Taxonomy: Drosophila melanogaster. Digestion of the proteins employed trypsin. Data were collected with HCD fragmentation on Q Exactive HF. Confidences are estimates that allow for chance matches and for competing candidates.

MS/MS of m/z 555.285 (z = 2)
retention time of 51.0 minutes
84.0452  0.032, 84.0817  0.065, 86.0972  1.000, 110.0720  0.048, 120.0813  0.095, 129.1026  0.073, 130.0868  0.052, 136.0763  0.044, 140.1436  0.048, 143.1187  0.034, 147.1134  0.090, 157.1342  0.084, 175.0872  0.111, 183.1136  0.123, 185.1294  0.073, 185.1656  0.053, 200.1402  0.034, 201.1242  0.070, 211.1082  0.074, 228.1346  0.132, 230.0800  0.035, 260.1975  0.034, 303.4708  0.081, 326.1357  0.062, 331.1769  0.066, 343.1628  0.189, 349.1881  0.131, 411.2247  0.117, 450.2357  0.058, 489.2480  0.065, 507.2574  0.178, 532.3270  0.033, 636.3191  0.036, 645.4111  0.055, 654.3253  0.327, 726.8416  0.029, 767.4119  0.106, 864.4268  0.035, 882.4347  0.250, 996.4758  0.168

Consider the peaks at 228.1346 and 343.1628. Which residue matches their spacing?
Spacing 115.0282 -> aspartate (D), residue mass 115.0269.

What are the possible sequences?
1. LNDLFGTW(ox)K - 90%

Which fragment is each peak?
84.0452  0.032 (unknown), 84.0817  0.065 (imm(K-NH3)), 86.0972  1.000 (imm(L/I)), 110.0720  0.048 (unknown), 120.0813  0.095 (imm(F)), 129.1026  0.073 (y1-H2O), 130.0868  0.052 (y1-NH3), 136.0763  0.044 (unknown), 140.1436  0.048 (unknown), 143.1187  0.034 (unknown), 147.1134  0.090 (y1), 157.1342  0.084 (unknown), 175.0872  0.111 (unknown), 183.1136  0.123 (unknown), 185.1294  0.073 (unknown), 185.1656  0.053 (unknown), 200.1402  0.034 (a2), 201.1242  0.070 (unknown), 211.1082  0.074 (b2-NH3), 228.1346  0.132 (b2), 230.0800  0.035 (int(ND)), 260.1975  0.034 (unknown), 303.4708  0.081 (unknown), 326.1357  0.062 (b3-NH3), 331.1769  0.066 (y2-H2O), 343.1628  0.189 (b3), 349.1881  0.131 (y2), 411.2247  0.117 (unknown), 450.2357  0.058 (y3), 489.2480  0.065 (y4-H2O), 507.2574  0.178 (y4), 532.3270  0.033 (unknown), 636.3191  0.036 (y5-H2O), 645.4111  0.055 (unknown), 654.3253  0.327 (y5), 726.8416  0.029 (unknown), 767.4119  0.106 (y6), 864.4268  0.035 (y7-H2O), 882.4347  0.250 (y7), 996.4758  0.168 (y8)

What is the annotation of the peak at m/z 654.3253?
m/z 654.3253 is identified as y5, representing the last 5 residues (FGTWK), charge 1+.